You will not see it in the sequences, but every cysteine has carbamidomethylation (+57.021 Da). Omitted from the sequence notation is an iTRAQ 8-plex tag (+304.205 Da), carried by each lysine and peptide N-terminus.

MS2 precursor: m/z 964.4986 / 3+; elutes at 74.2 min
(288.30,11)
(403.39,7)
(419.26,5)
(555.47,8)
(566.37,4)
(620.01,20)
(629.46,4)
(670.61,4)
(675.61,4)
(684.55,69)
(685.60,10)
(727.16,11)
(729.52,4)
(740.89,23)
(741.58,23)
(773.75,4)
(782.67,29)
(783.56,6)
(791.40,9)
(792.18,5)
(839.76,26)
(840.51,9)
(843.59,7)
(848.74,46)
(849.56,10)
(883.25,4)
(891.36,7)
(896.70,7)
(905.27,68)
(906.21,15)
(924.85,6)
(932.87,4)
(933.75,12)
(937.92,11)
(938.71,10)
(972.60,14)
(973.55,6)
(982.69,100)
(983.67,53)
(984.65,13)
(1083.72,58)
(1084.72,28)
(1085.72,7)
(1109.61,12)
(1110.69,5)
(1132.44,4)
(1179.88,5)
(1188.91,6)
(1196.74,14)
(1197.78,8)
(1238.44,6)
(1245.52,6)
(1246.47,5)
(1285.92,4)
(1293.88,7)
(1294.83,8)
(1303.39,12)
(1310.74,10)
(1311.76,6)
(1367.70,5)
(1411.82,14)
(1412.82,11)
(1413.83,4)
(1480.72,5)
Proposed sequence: NFYNEHEEITNLTPQQLIDLR
Certainty: 0.99
Mods: only the fixed ones; Chemical formula: C121[13C]7H199N34[15N]O41; Theoretical neutral mass: 2890.4768 Da; Bonds covered: 17 of 20; Observed mass: 2890.474 Da; Residues whose order the peaks leave open: P14-Q16, L20-R21
Annotation:
(288.30,11) y2
(403.39,7) y3
(419.26,5) b1
(555.47,8) b6 2+
(566.37,4) b2
(620.01,20) b7 2+
(629.46,4) y5
(670.61,4) n/a
(675.61,4) n/a
(684.55,69) b8 2+
(685.60,10) n/a
(727.16,11) n/a
(729.52,4) b3
(740.89,23) b9 2+
(741.58,23) n/a
(773.75,4) n/a
(782.67,29) b10-H2O 2+
(783.56,6) n/a
(791.40,9) b10 2+
(792.18,5) n/a
(839.76,26) b11-H2O 2+
(840.51,9) n/a
(843.59,7) b4
(848.74,46) b11 2+
(849.56,10) n/a
(883.25,4) y15-H2O 2+
(891.36,7) n/a
(896.70,7) n/a
(905.27,68) b12 2+
(906.21,15) n/a
(924.85,6) n/a
(932.87,4) n/a
(933.75,12) n/a
(937.92,11) n/a
(938.71,10) n/a
(972.60,14) b5
(973.55,6) b5 isotope
(982.69,100) y8
(983.67,53) y8 isotope
(984.65,13) n/a
(1083.72,58) y9
(1084.72,28) y9 isotope
(1085.72,7) n/a
(1109.61,12) b6
(1110.69,5) b6 isotope
(1132.44,4) n/a
(1179.88,5) n/a
(1188.91,6) b17 2+
(1196.74,14) y10
(1197.78,8) y10 isotope
(1238.44,6) n/a
(1245.52,6) n/a
(1246.47,5) n/a
(1285.92,4) n/a
(1293.88,7) n/a
(1294.83,8) n/a
(1303.39,12) n/a
(1310.74,10) y11
(1311.76,6) y11 isotope
(1367.70,5) b8
(1411.82,14) y12
(1412.82,11) y12 isotope
(1413.83,4) n/a
(1480.72,5) b9

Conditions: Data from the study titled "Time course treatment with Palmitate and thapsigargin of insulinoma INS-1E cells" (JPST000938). Organism: Rattus rattus. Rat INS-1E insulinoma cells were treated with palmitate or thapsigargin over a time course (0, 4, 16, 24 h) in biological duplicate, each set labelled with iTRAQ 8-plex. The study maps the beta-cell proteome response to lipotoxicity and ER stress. Experimental condition: material: INS-1E insulinoma cells; strain: INS-1E. The digest was prepared with trypsin. Precursors were fragmented using CID; instrument: LTQ Orbitrap Velos. The fragment scans are low resolution (about ±0.5 m/z).